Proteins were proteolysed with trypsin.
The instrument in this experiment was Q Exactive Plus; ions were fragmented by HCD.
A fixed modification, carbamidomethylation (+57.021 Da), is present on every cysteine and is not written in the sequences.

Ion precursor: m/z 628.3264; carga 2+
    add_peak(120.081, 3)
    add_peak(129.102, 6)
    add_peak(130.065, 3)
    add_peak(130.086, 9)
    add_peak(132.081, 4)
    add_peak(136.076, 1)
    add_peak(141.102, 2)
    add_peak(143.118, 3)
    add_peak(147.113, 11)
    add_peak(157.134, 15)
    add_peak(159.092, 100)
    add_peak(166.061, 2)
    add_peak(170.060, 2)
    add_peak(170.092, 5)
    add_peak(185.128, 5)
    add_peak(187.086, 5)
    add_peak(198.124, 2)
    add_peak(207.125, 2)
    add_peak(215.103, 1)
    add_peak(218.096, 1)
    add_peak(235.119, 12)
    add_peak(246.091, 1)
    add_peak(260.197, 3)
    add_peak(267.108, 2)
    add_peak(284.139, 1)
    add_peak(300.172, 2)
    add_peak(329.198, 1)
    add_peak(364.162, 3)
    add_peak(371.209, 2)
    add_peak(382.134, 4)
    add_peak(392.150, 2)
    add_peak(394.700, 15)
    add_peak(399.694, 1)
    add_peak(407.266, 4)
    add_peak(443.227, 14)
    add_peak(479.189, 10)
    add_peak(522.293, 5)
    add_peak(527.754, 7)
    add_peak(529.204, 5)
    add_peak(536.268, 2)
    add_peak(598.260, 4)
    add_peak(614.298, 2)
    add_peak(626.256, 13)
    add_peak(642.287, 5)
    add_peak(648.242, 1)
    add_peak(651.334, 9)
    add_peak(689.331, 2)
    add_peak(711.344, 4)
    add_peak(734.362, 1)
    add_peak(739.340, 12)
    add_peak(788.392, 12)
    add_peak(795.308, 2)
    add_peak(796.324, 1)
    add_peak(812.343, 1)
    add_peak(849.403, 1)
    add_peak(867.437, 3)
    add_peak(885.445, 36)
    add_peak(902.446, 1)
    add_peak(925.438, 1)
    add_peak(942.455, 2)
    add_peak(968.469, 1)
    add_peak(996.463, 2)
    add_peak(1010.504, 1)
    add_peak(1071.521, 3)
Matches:
1. ALWPHEDFIK [99%]
PTMs: none
Molecular formula: C61H86N14O15
Monoisotopic mass: 1254.6397 Da
Precursor mass error: -1.2 ppm
Bonds covered: 8 of 9
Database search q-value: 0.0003
Observed mass: 1254.638 Da
Order not shown by the fragments: A1-L2
Peak annotations: 159.092 = imm(W); 885.445 = y7; 157.134 = a2; 394.700 = y6^2; 443.227 = y7^2; 626.256 = int PHEDF; 739.340 = int PHEDFI; 235.119 = int PH; 788.392 = y6; 147.113 = y1; 479.189 = int PHED; 651.334 = y5; 130.086 = y1-17; 527.754 = y8-17^2; 129.102 = y1-18; 185.128 = b2; 522.293 = y4; 529.204 = int HEDF; 407.266 = y3; 382.134 = int HED; 1071.521 = y8; 867.437 = y7-18; 364.162 = int PHE; 120.081 = imm(F); 260.197 = y2; 207.125 = int PH-28; 996.463 = b8; 267.108 = int HE; 300.172 = int LW; 371.209 = b3; 536.268 = y8^2; 284.139 = int WP; 734.362 = b6; 968.469 = a8